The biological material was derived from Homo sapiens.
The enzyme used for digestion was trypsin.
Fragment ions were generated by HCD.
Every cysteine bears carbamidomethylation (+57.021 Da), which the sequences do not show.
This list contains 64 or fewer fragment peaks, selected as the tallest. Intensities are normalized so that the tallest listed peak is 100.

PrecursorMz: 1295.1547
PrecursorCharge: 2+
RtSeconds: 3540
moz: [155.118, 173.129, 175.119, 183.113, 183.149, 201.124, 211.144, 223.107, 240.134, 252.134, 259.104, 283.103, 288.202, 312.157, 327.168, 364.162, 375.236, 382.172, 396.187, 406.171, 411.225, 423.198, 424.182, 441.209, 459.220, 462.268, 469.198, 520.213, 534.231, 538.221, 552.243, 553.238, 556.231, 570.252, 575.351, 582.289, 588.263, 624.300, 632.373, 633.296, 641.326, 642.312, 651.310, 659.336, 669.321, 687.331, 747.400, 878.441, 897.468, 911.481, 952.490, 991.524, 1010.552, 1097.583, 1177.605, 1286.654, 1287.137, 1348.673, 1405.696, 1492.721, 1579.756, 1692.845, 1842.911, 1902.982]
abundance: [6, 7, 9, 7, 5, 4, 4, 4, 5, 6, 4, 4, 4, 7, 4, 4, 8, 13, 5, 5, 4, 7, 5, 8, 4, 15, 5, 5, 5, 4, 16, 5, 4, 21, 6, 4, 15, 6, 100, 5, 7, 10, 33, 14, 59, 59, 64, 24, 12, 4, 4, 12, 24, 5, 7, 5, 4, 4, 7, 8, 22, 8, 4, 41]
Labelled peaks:
175.119 → y1
288.202 → y2
375.236 → y3
462.268 → y4
575.351 → y5
632.373 → y6
747.400 → y7
878.441 → y8
991.524 → y9
1177.605 → y10
1348.673 → y12
1405.696 → y13
1492.721 → y14
1579.756 → y15
1692.845 → y16
1902.982 → y18
259.104 → b4
459.220 → b6
588.263 → b7
687.331 → b8
897.468 → b10
1010.552 → b11
1097.583 → b12
1842.911 → b19
441.209 → b6-18
570.252 → b7-18
669.321 → b8-18
659.336 → a8
173.129 → int. SL-28
183.113 → int. SL-18
183.149 → int. PI-28
201.124 → int. SL
211.144 → int. PI
Candidate: GGGSSLEVPIISSGGNWLMN[Deamidated]GLSSLR
Confidence in the match: secure
Also possible: nothing close
Mods: deamidation on N20; Monoisotopic mass: 2588.2905 Da; Precursor mass error: +1.7 ppm; Intensity explained: 75%; Observed mass: 2588.295 Da; Residues whose order the peaks leave open: G1-S4, S5-L6, P9-I10, G15-N16